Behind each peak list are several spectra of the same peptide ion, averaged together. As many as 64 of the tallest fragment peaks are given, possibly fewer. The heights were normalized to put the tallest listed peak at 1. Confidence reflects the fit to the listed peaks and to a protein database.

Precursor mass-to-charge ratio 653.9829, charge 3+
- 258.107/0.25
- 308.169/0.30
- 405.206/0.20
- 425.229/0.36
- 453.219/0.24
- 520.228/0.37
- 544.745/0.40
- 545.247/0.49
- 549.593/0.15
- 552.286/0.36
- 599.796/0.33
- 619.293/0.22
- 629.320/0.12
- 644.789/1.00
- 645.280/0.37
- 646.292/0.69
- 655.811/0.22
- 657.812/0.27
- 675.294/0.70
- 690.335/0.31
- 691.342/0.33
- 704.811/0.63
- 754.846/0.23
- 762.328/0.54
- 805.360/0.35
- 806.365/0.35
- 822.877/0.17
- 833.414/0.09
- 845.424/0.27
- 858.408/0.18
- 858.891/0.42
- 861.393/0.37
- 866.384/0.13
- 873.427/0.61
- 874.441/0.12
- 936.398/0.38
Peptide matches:
- MLAHVPSHPEVSPDSGSGR, probability 90%
Chemical formula: C82H130N26O28S; Theoretical neutral mass: 1958.9269 Da; Intensity explained: 40%; Residues whose order the peaks leave open: M1-A3, P6-H8, P9-E10, P13-R19
Marked peaks:
- 258.107/0.25 ?
- 308.169/0.30 internal-AHV
- 405.206/0.20 ?
- 425.229/0.36 a4
- 453.219/0.24 b4
- 520.228/0.37 ?
- 544.745/0.40 ?
- 545.247/0.49 ?
- 549.593/0.15 ?
- 552.286/0.36 b5
- 599.796/0.33 b11²⁺
- 619.293/0.22 ?
- 629.320/0.12 ?
- 644.789/1.00 ?
- 645.280/0.37 ?
- 646.292/0.69 ?
- 655.811/0.22 ?
- 657.812/0.27 ?
- 675.294/0.70 y7
- 690.335/0.31 ?
- 691.342/0.33 ?
- 704.811/0.63 y14²⁺
- 754.846/0.23 ?
- 762.328/0.54 y8
- 805.360/0.35 ?
- 806.365/0.35 ?
- 822.877/0.17 y16²⁺
- 833.414/0.09 ?
- 845.424/0.27 a8
- 858.408/0.18 ?
- 858.891/0.42 ?
- 861.393/0.37 y9
- 866.384/0.13 ?
- 873.427/0.61 b8
- 874.441/0.12 b8+i
- 936.398/0.38 ?

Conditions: This sample is of Zea mays origin. Ion dissociation was performed by CID.